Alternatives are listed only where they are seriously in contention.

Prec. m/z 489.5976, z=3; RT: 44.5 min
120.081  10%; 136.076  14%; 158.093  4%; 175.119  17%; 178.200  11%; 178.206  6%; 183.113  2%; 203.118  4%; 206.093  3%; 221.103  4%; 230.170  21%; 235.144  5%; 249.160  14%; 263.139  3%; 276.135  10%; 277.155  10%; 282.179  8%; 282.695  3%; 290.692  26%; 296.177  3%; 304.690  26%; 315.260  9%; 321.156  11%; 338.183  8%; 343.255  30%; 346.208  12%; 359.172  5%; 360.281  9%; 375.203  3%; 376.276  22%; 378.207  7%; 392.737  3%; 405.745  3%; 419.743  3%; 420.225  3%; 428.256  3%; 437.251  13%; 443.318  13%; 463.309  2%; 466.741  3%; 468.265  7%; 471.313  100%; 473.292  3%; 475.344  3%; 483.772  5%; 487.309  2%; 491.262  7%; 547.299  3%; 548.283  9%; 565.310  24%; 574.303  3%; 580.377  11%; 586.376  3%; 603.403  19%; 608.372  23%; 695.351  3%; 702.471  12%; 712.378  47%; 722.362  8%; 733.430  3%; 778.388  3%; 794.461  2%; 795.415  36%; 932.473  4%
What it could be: {"[TMT6plex]-LQHM[Oxidation]FQVYR": "99%"}
Elemental formula: C64[13C]4H104N17[15N]O16S; Monoisotopic mass: 1465.7703 Da; Mass error: +0.5 ppm; Intensity explained: 68%; Backbone bonds with an ion: 8 of 8; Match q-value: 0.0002; Residues the ladder does not order: none
Fragment matches:
120.081  10% [Imm-F]; 136.076  14% [Imm-Y]; 158.093  4% [y1-NH3]; 175.119  17% [y1]; 178.200  11% [n/a]; 178.206  6% [n/a]; 183.113  2% [n/a]; 203.118  4% [n/a]; 206.093  3% [n/a]; 221.103  4% [n/a]; 230.170  21% [whole tag]; 235.144  5% [int VY-CO]; 249.160  14% [n/a]; 263.139  3% [int VY]; 276.135  10% [int FQ]; 277.155  10% [n/a]; 282.179  8% [n/a]; 282.695  3% [n/a]; 290.692  26% [n/a]; 296.177  3% [b3-NH3^2]; 304.690  26% [b3^2]; 315.260  9% [a1]; 321.156  11% [y2-NH3]; 338.183  8% [y2]; 343.255  30% [b1]; 346.208  12% [n/a]; 359.172  5% [n/a]; 360.281  9% [n/a]; 375.203  3% [int FQV]; 376.276  22% [n/a]; 378.207  7% [b4^2]; 392.737  3% [n/a]; 405.745  3% [n/a]; 419.743  3% [n/a]; 420.225  3% [y3-NH3]; 428.256  3% [n/a]; 437.251  13% [y3]; 443.318  13% [a2]; 463.309  2% [n/a]; 466.741  3% [n/a]; 468.265  7% [parent-CH4SO^3]; 471.313  100% [b2]; 473.292  3% [n/a]; 475.344  3% [n/a]; 483.772  5% [n/a]; 487.309  2% [n/a]; 491.262  7% [n/a]; 547.299  3% [y4-H2O]; 548.283  9% [y4-NH3]; 565.310  24% [y4]; 574.303  3% [n/a]; 580.377  11% [a3]; 586.376  3% [n/a]; 603.403  19% [n/a]; 608.372  23% [b3]; 695.351  3% [y5-NH3]; 702.471  12% [n/a]; 712.378  47% [y5]; 722.362  8% [n/a]; 733.430  3% [n/a]; 778.388  3% [n/a]; 794.461  2% [n/a]; 795.415  36% [y6-CH4SO]; 932.473  4% [y7-CH4SO]

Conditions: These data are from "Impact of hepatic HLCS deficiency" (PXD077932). Sample origin: Mus musculus. Conditions of this sample: run type: fraction series; material: liver; genotype: Hlcs floxed; time: 24 h fasted; tmt mix: eGFP-injected control and iCre-injected Hlcs liver knockout; fraction: 6. Proteolysis: trypsin. The instrument was Orbitrap Fusion Lumos, and the fragmentation method was HCD.